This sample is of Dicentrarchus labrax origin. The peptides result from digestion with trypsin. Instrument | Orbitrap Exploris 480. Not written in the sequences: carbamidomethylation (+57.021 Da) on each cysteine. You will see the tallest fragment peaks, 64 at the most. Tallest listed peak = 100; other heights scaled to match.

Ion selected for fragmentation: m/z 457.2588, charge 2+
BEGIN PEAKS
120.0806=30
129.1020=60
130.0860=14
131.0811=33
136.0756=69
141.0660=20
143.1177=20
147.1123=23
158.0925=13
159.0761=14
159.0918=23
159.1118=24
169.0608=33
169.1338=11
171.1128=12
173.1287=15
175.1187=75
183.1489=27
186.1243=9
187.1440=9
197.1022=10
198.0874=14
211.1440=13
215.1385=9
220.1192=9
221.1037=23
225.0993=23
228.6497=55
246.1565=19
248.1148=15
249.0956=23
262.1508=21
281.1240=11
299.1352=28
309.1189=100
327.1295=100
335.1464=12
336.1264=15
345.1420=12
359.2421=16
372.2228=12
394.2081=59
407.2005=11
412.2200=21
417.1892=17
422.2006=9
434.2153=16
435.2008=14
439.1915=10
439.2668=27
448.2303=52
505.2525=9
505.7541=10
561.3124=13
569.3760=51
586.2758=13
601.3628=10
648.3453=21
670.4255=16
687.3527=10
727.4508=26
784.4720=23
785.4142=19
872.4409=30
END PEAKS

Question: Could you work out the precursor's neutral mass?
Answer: 912.503 Da, calculated as (m/z − 1.00728) × 2.

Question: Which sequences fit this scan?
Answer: EGGTIPIAR (99%)

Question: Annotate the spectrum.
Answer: 158.0925 = y1-NH3+ | 159.0761 = a2+ | 169.0608 = b2-H2O+ | 175.1187 = y1+ | 228.6497 = y4++ | 246.1565 = y2+ | 327.1295 = b4-H2O+ | 345.1420 = b4+ | 359.2421 = y3+ | 439.2668 = y4-NH3+ | 569.3760 = y5+ | 670.4255 = y6+ | 727.4508 = y7+ | 784.4720 = y8+

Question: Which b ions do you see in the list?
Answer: b4.

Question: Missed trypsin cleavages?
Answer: Zero.

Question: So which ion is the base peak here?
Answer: mz=327.1295; ion=b4-H2O+; description=the first 4 residues (EGGT), charge 1+ after loss of water